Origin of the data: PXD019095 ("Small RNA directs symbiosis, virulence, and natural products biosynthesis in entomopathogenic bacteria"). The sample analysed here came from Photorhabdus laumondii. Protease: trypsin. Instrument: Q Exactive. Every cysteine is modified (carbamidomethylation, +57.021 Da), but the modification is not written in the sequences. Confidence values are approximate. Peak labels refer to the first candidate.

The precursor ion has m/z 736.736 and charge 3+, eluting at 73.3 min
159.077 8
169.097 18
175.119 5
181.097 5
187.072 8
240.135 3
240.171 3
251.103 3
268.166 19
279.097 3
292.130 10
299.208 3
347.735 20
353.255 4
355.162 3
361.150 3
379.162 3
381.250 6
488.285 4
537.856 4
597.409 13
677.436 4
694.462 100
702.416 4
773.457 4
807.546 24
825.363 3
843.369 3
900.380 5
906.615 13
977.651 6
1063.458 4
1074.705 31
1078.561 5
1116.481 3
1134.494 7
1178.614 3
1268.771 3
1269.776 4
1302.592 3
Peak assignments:
175.119	y1 +R
597.409	y5
299.208	y5++
694.462	y6 +P
347.735	y6++
807.546	y7 +L
906.615	y8 +V
977.651	y9 +A
1074.705	y10 +P
537.856	y10++
292.130	b2 +YQ
379.162	b3 +S
843.369	b7
1063.458	b9 +GY
1134.494	b10 +A
1302.592	b12 +PA
677.436	y6-NH3
361.150	b3-H2O
825.363	b7-H2O
1116.481	b10-H2O
169.097	int(AP)
240.135	int(APA)
251.103	int(SY)
268.166	int(PAV)
381.250	int(PAVL)
Assignment: YQSYIGMGYAPAVLPPVILR [high]
PTMs: none | Formula: C105H162N24O26S | Calculated mass: 2207.1813 Da | Protein match: Glycine dehydrogenase (decarboxylating) (gcvP, Q7N199) | Observed mass: 2207.186 Da | Order not fixed by the main ion series: Y1-Q2, Y4-M7, G8-Y9, P16-L19